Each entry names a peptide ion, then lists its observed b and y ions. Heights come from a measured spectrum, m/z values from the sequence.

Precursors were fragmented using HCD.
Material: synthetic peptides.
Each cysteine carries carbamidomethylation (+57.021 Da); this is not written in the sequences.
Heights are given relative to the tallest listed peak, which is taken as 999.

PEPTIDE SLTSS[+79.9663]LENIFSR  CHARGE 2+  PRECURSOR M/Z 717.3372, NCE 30
175.1190 ... 290 <y1>
201.1234 ... 999 <b2>
262.1510 ... 260 <y2>
302.1711 ... 380 <b3>
409.2194 ... 969 <y3>
522.3035 ... 250 <y4>
617.2792 ... 200 <y10++>
636.3464 ... 599 <y5>
765.3890 ... 959 <y6>
878.4730 ... 440 <y7>
1045.4714 ... 370 <y8>
1132.5034 ... 300 <y9>
1233.5511 ... 340 <y10>

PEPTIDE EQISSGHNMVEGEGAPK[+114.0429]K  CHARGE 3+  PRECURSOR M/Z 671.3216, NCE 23
258.1085 ... 310 <b2>
371.1925 ... 90 <b3>
400.7167 ... 170 <y7++>
465.2380 ... 100 <y8++>
486.3035 ... 889 <y3>
492.7138 ... 130 <b9++>
514.7722 ... 70 <y9++>
542.2480 ... 160 <b10++>
557.3406 ... 180 <y4>
606.7693 ... 200 <b11++>
614.3621 ... 979 <y5>
699.8013 ... 250 <b13++>
728.3121 ... 80 <b14++>
734.3541 ... 140 <y13++>
743.4046 ... 240 <y6>
763.8306 ... 70 <b15++>
777.8701 ... 170 <y14++>
800.4261 ... 989 <y7>
821.3861 ... 969 <y15++>
877.9282 ... 999 <y16++>
929.4687 ... 819 <y8>
984.4203 ... 110 <b9>
1083.4888 ... 120 <b10>
1212.5314 ... 140 <b11>

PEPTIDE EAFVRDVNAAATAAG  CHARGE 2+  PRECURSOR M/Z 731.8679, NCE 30
147.0764 ... 154 <y2>
201.0870 ... 121 <b2>
218.1135 ... 110 <y3>
319.1612 ... 88 <y4>
348.1554 ... 55 <b3>
390.1983 ... 33 <y5>
447.2238 ... 11 <b4>
466.2352 ... 209 <b8++>
501.7538 ... 999 <b9++>
532.2725 ... 11 <y7>
537.2723 ... 856 <b10++>
572.7909 ... 296 <b11++>
603.3250 ... 55 <b5>
623.3148 ... 285 <b12++>
658.8333 ... 55 <b13++>
694.3519 ... 22 <b14++>
718.3519 ... 44 <b6>
817.4203 ... 132 <b7>
931.4632 ... 176 <b8>
1002.5003 ... 351 <b9>
1016.5120 ... 44 <y11>
1073.5375 ... 373 <b10>
1144.5746 ... 384 <b11>
1245.6222 ... 121 <b12>
1316.6593 ... 44 <b13>

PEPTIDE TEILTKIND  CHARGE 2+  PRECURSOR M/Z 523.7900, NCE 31
134.0448 ... 20 <y1>
231.0975 ... 999 <b2>
248.0877 ... 60 <y2>
344.1816 ... 160 <b3>
352.2029 ... 20 <y6++>
361.1718 ... 50 <y3>
457.2657 ... 40 <b4>
489.2667 ... 150 <y4>
590.3144 ... 400 <y5>
703.3985 ... 420 <y6>
816.4825 ... 380 <y7>

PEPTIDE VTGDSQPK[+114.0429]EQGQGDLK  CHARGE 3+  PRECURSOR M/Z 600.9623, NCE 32
147.1128 ... 140 <y1>
201.1234 ... 260 <b2>
260.1969 ... 170 <y2>
373.1718 ... 40 <b4>
375.2238 ... 30 <y3>
432.2453 ... 130 <y4>
460.2038 ... 20 <b5>
558.7858 ... 30 <y9++>
560.3038 ... 30 <y5>
588.2624 ... 40 <b6>
607.3122 ... 999 <y10++>
617.3253 ... 250 <y6>
671.3415 ... 20 <y11++>
714.8575 ... 70 <y12++>
745.3839 ... 120 <y7>
772.3710 ... 40 <y13++>
800.8817 ... 180 <y14++>
851.4056 ... 120 <y15++>
874.4265 ... 220 <y8>
1116.5643 ... 70 <y9>
1213.6172 ... 689 <y10>

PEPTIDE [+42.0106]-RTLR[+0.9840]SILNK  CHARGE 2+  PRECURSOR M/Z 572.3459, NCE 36
147.1128 ... 669 <y1>
199.1190 ... 130 <b1>
261.1557 ... 999 <y2>
285.6715 ... 110 <b4++>
329.1876 ... 70 <b5++>
374.2398 ... 280 <y3>
413.2507 ... 100 <b3>
570.3358 ... 250 <b4>
574.3559 ... 110 <y5>
657.3679 ... 589 <b5>
770.4519 ... 869 <b6>
883.5359 ... 559 <b7>
997.5789 ... 210 <b8>